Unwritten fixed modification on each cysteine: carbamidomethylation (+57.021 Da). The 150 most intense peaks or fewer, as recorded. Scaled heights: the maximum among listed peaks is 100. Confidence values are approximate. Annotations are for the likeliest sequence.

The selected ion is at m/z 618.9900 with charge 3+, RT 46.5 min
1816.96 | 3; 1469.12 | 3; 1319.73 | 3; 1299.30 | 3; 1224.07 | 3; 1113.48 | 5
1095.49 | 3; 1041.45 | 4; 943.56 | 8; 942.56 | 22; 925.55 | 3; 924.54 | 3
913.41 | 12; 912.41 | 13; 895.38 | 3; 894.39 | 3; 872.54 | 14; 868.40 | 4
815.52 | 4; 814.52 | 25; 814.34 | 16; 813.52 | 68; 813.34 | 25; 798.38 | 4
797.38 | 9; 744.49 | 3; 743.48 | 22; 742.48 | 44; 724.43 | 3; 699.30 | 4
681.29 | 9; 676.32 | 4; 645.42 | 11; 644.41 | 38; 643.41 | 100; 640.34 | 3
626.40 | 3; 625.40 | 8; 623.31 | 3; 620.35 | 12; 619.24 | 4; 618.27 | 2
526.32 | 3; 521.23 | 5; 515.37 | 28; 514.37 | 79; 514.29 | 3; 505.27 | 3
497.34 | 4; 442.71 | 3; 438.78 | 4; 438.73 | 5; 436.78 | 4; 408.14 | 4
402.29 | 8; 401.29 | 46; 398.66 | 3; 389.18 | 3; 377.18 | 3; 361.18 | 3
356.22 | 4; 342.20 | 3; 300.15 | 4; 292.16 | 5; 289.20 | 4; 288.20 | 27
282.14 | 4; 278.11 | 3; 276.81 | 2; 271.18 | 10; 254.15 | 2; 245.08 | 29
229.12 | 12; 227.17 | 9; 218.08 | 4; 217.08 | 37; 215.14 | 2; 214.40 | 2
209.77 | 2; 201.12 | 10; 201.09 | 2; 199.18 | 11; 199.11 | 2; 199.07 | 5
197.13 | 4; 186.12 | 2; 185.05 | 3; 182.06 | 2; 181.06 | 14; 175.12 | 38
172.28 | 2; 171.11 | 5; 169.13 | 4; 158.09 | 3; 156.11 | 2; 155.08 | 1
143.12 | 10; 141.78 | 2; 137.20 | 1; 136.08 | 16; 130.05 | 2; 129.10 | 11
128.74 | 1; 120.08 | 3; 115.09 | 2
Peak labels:
y1 +R 175.12
y2 +I 288.20
y3 +L 401.29
y4 +L 514.37
y5 +E 643.41
y6 +V 742.48
y7 +A 813.52
y8 +E 942.56
b2 +DE 245.08
b3 +Y 408.14
b5 +KY 699.30
b6 +N 813.34
b7 +V 912.41
b8 +E 1041.45
b8^2+ 521.23
y1-NH3 158.09
y2-NH3 271.18
y4-NH3 497.34
y5-H2O 625.40
y8-H2O 924.54
b5-H2O 681.29
b6-NH3^2+ 398.66
b7-H2O 894.39
b7-NH3 895.38
a2 217.08
AV-CO internal 143.12
AV internal 171.11
LL-CO internal 199.18
EA internal 201.09
VE-CO internal 201.12
LL internal 227.17
VE internal 229.12
YN internal 278.11
VEA-H2O internal 282.14
YK internal 292.16
VEA internal 300.15
VEL internal 342.20
ELL internal 356.22
KYNV internal 505.27
immonium Y 136.08
a2 13C 218.08
y2 13C 289.20
y3 13C 402.29
y4 13C 515.37
y5-H2O 13C 626.40
y5 13C 644.41
y5 13C2 645.42
y6 13C 743.48
y6 13C2 744.49
b6 13C 814.34
y7 13C 814.52
y7 13C2 815.52
b7 13C 913.41
y8-H2O 13C 925.55
y8 13C 943.56
Interpretation: DEYKYNVEAVELLIR via the M+1 peak (probable)
Modifications: none | Formula: C84H132N20O27 | Bonds covered: 12 of 14 | Organism: Homo sapiens | Order not shown by the fragments: D1-E2, K4-Y5

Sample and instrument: Source species: Homo sapiens. Digestion: trypsin. Ion dissociation was performed by HCD.